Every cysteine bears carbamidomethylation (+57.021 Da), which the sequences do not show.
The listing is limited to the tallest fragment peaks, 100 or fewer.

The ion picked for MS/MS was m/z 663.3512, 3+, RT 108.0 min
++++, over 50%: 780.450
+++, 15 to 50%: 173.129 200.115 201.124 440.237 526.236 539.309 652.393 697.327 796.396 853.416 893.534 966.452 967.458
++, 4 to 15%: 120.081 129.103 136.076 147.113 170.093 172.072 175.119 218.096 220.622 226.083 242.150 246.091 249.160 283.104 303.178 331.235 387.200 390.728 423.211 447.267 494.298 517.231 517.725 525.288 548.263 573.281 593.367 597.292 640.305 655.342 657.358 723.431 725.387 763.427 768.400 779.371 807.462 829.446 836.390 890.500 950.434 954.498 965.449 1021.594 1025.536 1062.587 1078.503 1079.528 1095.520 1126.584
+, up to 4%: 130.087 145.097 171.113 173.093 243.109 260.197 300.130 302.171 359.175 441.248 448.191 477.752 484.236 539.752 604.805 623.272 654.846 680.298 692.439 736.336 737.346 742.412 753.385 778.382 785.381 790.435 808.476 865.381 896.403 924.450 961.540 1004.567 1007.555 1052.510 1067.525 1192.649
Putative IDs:
  [Carbamyl]-RPLDDGVGNQLGALVHQR (99%)
Modified residues: carbamylation on the N-terminus
Theoretical neutral mass: 1987.0348 Da
Error: -1.5 ppm
Protein: Far upstream element-binding protein 3 (FUBP3, Q96I24)
Position in protein: 58-75
Protein's organism: Homo sapiens
Measured neutral mass: 1987.032 Da
Peak annotations:
  780.45 y7
  893.53 y8
  697.33 b6
  200.12 b1
  796.40 b7
  440.24 y3
  539.31 y4
  967.46 b9
  652.39 y5
  853.42 b8
  1095.52 b10
  548.26 b10 2+
  175.12 y1
  723.43 y6
  303.18 y2
  640.31 b5
  768.40 a7
  1078.50 b10-NH3
  172.07 internal GN
  779.37 b7-NH3
  390.73 y7 2+
  763.43 y7-NH3
  950.43 b9-NH3
  1021.59 y9
  220.62 y3 2+
  597.29 internal PLDDGV
  423.21 y3-NH3
  242.15 internal QL
  447.27 y8 2+
  836.39 b8-NH3
  300.13 internal GNQ
  539.75 b10-NH3 2+
  1067.53 a10
  1004.57 y9-NH3
  680.30 b6-NH3
  604.81 b11 2+
  778.38 b7-H2O
  171.11 internal LG
  484.24 b9 2+
  1192.65 y11
  243.11 internal NQ
Probably mixed in: NMITQYWPDR (2+), giving b2 246.09, b3 359.18, y3 387.20, y4 573.28, y7 965.45

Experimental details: The sample was taken from Homo sapiens. Conditions of this sample: run type: fraction series; strain: HEK293; material: cells; dose: 250 µg peptide; fraction: 04. Proteolytic enzyme: trypsin. These are HCD spectra.